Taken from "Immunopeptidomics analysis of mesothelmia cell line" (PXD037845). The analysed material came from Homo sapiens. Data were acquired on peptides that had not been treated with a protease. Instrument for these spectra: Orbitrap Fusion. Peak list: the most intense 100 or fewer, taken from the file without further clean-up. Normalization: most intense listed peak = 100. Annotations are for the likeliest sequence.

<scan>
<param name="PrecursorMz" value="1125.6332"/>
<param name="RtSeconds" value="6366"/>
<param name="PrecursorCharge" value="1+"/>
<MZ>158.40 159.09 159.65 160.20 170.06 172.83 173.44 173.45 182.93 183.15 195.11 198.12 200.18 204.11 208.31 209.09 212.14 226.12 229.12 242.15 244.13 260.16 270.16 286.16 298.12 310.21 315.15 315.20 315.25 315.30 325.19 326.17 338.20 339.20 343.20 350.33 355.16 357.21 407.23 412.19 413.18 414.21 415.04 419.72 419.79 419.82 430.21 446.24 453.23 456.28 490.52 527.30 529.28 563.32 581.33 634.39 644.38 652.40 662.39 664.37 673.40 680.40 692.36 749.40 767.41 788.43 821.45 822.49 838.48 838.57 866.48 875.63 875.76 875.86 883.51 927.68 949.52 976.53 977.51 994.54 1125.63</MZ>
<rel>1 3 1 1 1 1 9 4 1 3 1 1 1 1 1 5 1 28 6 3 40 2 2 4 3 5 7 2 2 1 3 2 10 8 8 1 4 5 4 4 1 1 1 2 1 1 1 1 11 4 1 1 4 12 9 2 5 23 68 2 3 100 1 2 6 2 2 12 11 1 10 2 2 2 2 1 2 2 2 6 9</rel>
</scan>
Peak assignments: 260.16 y2 +QL, 446.24 y3 +W, 673.40 y5 +KV, 788.43 y6 +D, 453.23 b4, 581.33 b5 +K, 680.40 b6 +V, 866.48 b7 +W, 994.54 b8 +Q, 242.15 y2-H2O, 527.30 y4-H2O, 883.51 y7-H2O, 563.32 b5-H2O, 662.39 b6-H2O, 976.53 b8-H2O, 977.51 b8-NH3, 310.21 a3, 652.40 a6, 838.48 a7, 1125.63 prec, 229.12 int ID, 244.13 int DK, 286.16 int VW, 315.15 int WQ, 343.20 int DKV, 357.21 int IDK, 414.21 int VWQ, 456.28 int IDKV, 529.28 int DKVW, 159.09 imm. W
Top candidate: [Gln->pyro-Glu]-QLIDKVWQL
Match probability: 0.99
Mods: cyclisation to pyroglutamate on the N-terminus
Formula: C54H84N12O14
Precursor mass error: +2.6 ppm
Intensity explained: 70%
Cleavages seen: 6 of 8
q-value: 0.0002
Protein: SEC14-like protein 1 (SEC14L1, Q92503)
Residues: 593-601
Taxon: Homo sapiens
Measured neutral mass: 1124.626 Da